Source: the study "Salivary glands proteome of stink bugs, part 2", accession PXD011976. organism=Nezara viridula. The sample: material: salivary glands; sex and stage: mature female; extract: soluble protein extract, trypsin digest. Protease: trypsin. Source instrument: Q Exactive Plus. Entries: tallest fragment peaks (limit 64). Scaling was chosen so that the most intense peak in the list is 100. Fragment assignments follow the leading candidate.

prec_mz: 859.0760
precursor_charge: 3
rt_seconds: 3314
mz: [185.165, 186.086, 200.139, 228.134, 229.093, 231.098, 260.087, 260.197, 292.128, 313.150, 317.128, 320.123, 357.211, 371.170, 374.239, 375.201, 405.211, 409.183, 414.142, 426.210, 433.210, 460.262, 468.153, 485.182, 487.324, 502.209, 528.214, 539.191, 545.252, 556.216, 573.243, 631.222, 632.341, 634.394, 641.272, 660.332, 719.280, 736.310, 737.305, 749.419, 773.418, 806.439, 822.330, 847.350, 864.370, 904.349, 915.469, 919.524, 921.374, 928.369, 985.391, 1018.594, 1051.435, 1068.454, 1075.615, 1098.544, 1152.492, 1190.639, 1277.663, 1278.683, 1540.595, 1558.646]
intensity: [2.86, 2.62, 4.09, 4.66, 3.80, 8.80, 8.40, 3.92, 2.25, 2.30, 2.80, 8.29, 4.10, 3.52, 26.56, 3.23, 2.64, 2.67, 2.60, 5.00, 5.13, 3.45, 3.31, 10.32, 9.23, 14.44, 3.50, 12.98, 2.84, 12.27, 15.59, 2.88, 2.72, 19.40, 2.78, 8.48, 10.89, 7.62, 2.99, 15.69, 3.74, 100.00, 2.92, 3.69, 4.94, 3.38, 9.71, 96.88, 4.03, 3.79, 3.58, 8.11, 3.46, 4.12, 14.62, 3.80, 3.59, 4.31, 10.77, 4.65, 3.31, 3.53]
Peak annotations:
m/z 260.197: y2 +IK
m/z 374.239: y3 +N
m/z 487.324: y4 +I
m/z 634.394: y5 +F
m/z 749.419: y6 +D
m/z 806.439: y7 +G
m/z 919.524: y8 +I
m/z 460.262: y8^2
m/z 1018.594: y9 +V
m/z 1075.615: y10 +G
m/z 1190.639: y11 +D
m/z 1277.663: y12 +S
m/z 371.170: b4
m/z 502.209: b5 +M
m/z 573.243: b6 +A
m/z 736.310: b7 +Y
m/z 864.370: b8 +Q
m/z 1068.454: b10 +GF
m/z 357.211: y3-NH3
m/z 485.182: b5-NH3
m/z 556.216: b6-NH3
m/z 719.280: b7-NH3
m/z 847.350: b8-NH3
m/z 904.349: b9-NH3
m/z 1051.435: b10-NH3
m/z 1152.492: b11-NH3
m/z 1540.595: b15-NH3
m/z 545.252: a6
m/z 186.086: internal AN
m/z 200.139: internal IN-CO
m/z 228.134: internal IN
m/z 229.093: internal NN
m/z 231.098: internal TE
m/z 260.087: internal SDG
m/z 292.128: internal YQ
m/z 317.128: internal NMA
m/z 320.123: internal GDF
m/z 375.201: internal FIN
m/z 433.210: internal IGDF
Candidates, best first:
* AANNMAYQGFTESDGVIGDFINIK 0.99
Molecular formula: C113H171N29O38S | Monoisotopic mass: 2574.2061 Da | Taxon: Nezara viridula | Precursor neutral mass: 2574.206 Da | Residues whose order the peaks leave open: A1-N4, G9-F10, T11-E12, I23-K24